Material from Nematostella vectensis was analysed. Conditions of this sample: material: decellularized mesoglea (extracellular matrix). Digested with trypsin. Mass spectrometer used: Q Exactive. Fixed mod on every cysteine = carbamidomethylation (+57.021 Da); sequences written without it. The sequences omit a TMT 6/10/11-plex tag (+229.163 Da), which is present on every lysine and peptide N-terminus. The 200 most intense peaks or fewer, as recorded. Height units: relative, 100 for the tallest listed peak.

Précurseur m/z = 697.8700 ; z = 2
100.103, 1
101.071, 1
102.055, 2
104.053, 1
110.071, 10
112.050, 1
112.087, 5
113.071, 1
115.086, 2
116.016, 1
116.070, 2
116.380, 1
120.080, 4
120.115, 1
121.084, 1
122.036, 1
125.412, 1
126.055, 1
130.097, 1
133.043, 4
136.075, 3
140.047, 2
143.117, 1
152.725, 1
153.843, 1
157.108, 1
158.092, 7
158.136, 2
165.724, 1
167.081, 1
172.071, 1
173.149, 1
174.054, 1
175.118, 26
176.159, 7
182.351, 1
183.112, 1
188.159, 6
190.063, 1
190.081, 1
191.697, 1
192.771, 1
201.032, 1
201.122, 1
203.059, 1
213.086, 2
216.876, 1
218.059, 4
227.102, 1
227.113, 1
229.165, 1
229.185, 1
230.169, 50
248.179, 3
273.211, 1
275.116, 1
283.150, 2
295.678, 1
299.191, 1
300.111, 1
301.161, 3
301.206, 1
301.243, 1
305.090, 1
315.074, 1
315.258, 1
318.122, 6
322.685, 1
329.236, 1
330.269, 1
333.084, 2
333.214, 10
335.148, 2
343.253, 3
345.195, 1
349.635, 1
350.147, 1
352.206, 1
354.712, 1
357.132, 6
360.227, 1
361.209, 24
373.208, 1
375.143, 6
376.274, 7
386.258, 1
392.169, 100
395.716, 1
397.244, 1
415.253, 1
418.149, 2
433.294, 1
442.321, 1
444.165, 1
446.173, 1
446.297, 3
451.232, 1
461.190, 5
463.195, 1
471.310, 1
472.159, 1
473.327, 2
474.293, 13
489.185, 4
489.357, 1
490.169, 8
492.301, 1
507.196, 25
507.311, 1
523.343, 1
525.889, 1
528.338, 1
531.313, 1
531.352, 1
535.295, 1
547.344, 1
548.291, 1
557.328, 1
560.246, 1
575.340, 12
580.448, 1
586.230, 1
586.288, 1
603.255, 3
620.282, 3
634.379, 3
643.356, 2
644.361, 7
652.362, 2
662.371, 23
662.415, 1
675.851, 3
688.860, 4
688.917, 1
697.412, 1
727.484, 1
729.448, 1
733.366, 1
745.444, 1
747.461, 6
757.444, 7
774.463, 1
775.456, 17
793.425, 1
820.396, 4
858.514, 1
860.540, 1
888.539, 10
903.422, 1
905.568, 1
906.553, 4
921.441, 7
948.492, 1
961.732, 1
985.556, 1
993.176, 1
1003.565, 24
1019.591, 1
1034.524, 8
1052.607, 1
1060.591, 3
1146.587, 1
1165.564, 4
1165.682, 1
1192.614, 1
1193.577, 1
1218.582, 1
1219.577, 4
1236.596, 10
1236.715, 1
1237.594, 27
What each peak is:
- y1 +R, 175.12
- y2 +C, 335.15
- y3 +G, 392.17
- y4 +N(deam), 507.20
- y5 +L, 620.28
- y6 +I, 733.37
- y7 +S, 820.40
- y8 +T, 921.44
- y9 +L, 1034.52
- b1 +M, 361.21
- b2 +L, 474.29
- b3 +T, 575.34
- b4 +S, 662.37
- b5 +I, 775.46
- b6 +L, 888.54
- b7 +N(deam), 1003.57
- b8 +G, 1060.59
- y1-H2O, 157.11
- y1-NH3, 158.09
- y2-NH3, 318.12
- y3-NH3, 375.14
- y4-H2O, 489.19
- y4-NH3, 490.17
- y5-NH3, 603.26
- b3-H2O, 557.33
- b4-H2O, 644.36
- b5-H2O, 757.44
- b7-H2O, 985.56
- a1, 333.21
- a2, 446.30
- a3, 547.34
- a4, 634.38
- a5, 747.46
- a6, 860.54
- parent-H2O(2+), 688.86
- internal SI-H2O, 183.11
- internal GC-CO, 190.06
- internal SI, 201.12
- internal GC, 218.06
- internal N(deam)GC, 333.08
- internal LTSI, 415.25
- M immonium, 104.05
- R-NH3 immonium, 112.09
- C(cam) immonium, 133.04
- whole tag, 230.17
Potential peptides:
1. MLTSILN(deam)GCR: 99%
Mods: deamidation on N7; Molecular formula: C55[13C]4H104N15[15N]O18S2; Theoretical neutral mass: 1393.7260 Da; Precursor mass error: -0.4 ppm; Backbone bonds with an ion: 9 of 9; Protein: Uncharacterized protein (NEMVEDRAFT_v1g218266, A7SVU4); Residues: 393-402; Protein's organism: Nematostella vectensis; Neutral mass: 1393.725 Da